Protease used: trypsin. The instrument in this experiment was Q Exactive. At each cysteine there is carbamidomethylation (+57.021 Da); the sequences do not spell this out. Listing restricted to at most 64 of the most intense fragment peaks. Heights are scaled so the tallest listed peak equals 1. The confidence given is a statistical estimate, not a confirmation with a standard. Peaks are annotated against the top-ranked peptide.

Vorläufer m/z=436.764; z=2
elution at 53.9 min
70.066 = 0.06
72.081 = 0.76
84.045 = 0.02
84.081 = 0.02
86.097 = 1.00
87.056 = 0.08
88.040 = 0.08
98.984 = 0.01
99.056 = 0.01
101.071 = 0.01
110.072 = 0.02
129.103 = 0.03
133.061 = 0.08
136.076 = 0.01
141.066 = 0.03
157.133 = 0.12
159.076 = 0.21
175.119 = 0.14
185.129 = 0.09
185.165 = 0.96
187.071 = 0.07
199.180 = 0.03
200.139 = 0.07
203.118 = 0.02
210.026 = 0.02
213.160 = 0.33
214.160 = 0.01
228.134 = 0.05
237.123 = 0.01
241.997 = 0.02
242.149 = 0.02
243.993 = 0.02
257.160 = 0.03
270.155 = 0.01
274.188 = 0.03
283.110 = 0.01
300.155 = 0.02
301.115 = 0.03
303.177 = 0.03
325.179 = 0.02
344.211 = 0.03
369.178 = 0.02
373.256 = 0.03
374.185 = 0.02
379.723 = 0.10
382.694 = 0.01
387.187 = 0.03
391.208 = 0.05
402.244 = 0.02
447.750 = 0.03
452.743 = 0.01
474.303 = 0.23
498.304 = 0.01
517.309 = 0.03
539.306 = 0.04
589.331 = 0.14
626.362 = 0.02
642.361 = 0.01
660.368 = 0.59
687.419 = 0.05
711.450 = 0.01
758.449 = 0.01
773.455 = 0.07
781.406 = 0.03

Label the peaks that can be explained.
imm. V at 72.081 | imm. L/I at 86.097 | imm. D at 88.040 | int(LA-CO) at 157.133 | y1 at 175.119 | int(LA) at 185.129 | a2 at 185.165 | b2 at 213.160 | b2 isotope at 214.160 | y2-NH3 at 257.160 | y2 at 274.188 | int(LAD) at 300.155 | y3 at 373.256 | int(ADTV) at 387.187 | y4 at 474.303 | y5 at 589.331 | y6-H2O at 642.361 | y6 at 660.368 | y7 at 773.455

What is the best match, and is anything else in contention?
VLADTVVR
Est. probability: 99%
Alternative assignments: none close
Probably mixed in: DANLINQHVQR, 3+, precursor 436.56. Ions: b2 at 187.071 | b3 at 301.115 | y2 at 303.177 | y3 at 402.244 | y4 at 539.306 | y6 at 781.406